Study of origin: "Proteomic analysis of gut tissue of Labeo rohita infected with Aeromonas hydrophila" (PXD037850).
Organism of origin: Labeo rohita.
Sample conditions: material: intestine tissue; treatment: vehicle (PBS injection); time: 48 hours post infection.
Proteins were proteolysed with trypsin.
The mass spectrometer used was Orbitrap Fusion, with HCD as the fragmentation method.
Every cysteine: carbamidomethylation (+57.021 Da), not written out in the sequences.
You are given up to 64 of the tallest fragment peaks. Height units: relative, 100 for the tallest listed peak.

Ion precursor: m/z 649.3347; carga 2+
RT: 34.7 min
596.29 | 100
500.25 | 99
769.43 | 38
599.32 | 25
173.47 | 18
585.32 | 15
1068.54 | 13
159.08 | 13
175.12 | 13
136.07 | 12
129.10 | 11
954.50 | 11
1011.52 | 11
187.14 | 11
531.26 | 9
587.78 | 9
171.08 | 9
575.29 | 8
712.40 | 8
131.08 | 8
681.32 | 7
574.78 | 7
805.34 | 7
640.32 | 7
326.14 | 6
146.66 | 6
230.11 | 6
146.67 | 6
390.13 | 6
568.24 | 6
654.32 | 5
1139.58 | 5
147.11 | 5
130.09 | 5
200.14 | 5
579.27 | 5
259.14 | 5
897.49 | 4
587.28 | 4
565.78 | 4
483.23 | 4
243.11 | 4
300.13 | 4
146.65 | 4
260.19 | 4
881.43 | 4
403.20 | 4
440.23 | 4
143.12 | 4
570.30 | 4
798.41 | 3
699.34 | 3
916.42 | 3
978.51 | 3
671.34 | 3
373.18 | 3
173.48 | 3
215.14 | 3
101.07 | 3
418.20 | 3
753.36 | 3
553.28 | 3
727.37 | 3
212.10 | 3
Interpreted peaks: {"175.12": "y1", "403.20": "y5", "500.25": "y6", "599.32": "y7", "712.40": "y8", "769.43": "y9", "897.49": "y10", "954.50": "y11", "1011.52": "y12", "1068.54": "y13", "1139.58": "y14", "570.30": "y14++", "159.08": "b2", "230.11": "b3", "699.34": "b9", "798.41": "b10", "483.23": "y6-NH3", "212.10": "b3-H2O", "326.14": "b5-H2O", "568.24": "b8-H2O", "681.32": "b9-H2O", "131.08": "a2", "243.11": "GGQ internal", "300.13": "GGGQ internal", "101.07": "immonium Q"}
Best match: SAAGGGQGLVPGGGGR 99%
Modifications: none; Calculated mass: 1296.6535 Da; Precursor error: +1.1 ppm; Matched intensity: 48%; Bond coverage: 11 of 15; Residues whose order the peaks leave open: S1-A2